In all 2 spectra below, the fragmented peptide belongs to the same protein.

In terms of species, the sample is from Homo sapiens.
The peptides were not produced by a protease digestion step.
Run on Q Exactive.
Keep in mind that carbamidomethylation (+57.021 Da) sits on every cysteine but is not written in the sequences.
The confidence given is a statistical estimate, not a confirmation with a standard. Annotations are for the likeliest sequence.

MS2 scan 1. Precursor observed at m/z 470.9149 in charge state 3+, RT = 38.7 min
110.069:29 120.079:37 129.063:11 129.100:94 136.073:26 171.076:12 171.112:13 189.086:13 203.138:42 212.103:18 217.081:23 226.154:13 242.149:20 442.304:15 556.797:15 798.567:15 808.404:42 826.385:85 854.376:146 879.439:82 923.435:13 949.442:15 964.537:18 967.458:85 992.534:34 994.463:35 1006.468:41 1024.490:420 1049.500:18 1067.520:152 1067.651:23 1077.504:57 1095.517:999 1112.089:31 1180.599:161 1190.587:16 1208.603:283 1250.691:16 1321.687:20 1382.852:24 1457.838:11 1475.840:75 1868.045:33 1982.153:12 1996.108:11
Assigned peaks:
203.138  y(2) +LA
217.081  b(2) +TD
854.376  b(8)
967.458  b(9) +L
1095.517  b(11) +GA
1208.603  b(12) +L
1321.687  b(13) +L
949.442  b(9)-H2O
1006.468  b(10)-H2O
1077.504  b(11)-H2O
1190.587  b(12)-H2O
189.086  a(2)
826.385  a(8)
1067.520  a(11)
1180.599  a(12)
171.112  int. LG
242.149  int. LGA
110.069  immonium H
First choice: TDGESRAHLGALLA, 99%

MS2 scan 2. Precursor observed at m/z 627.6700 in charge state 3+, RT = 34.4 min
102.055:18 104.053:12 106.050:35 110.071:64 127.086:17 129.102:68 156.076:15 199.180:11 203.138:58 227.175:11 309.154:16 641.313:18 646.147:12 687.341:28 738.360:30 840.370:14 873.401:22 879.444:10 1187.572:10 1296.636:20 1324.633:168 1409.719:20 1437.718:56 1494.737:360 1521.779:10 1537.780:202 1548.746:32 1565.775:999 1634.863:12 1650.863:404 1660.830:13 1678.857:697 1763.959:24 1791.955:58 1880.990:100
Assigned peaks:
203.138  y(2) +LA
687.341  b(6)
873.401  b(8) +GE
1187.572  b(11) +SRA
1324.633  b(12) +H
1437.718  b(13) +L
1494.737  b(14) +G
1565.775  b(15) +A
1678.857  b(16) +L
1791.955  b(17) +L
1548.746  b(15)-NH3
1296.636  a(12)
1409.719  a(13)
1537.780  a(15)
1650.863  a(16)
1880.990  precursor
199.180  int. LL-CO
227.175  int. LL
102.055  immonium E
110.071  immonium H
First choice: VSQRTDGESRAHLGALLA, 99%

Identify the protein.
Cholecystokinin (CCK, P06307).

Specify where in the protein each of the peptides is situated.
VSQRTDGESRAHLGALLA (46-63), TDGESRAHLGALLA (50-63).

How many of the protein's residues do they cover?
16% (18 of 115 residues).